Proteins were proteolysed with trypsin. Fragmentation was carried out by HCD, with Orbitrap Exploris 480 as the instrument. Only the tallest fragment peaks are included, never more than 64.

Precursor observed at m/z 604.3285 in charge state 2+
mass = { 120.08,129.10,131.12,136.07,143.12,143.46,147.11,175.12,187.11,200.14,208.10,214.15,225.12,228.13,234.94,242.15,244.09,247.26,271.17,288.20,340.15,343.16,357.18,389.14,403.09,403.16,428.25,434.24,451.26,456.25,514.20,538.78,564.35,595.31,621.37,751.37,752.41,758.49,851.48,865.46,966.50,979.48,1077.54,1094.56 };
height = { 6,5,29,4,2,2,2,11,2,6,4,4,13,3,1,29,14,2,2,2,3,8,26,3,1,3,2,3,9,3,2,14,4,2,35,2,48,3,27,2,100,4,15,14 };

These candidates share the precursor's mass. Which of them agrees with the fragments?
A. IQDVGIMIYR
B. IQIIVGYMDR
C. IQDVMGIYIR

Chosen: C (IQDVMGIYIR).

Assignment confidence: 99%
Peaks accounted for: 136.07 imm Y, 175.12 y1, 214.15 a2, 225.12 b2-NH3, 242.15 b2, 244.09 internal QD, 271.17 y2-NH3, 288.20 y2, 340.15 b3-NH3, 343.16 internal QDV, 357.18 b3, 403.16 internal DVMG, 428.25 a4, 434.24 y3-NH3, 451.26 y3, 456.25 b4, 538.78 y9-H2O²⁺, 564.35 y4, 595.31 precursor-H2O²⁺, 621.37 y5, 752.41 y6, 851.48 y7, 966.50 y8, 1077.54 y9-NH3, 1094.56 y9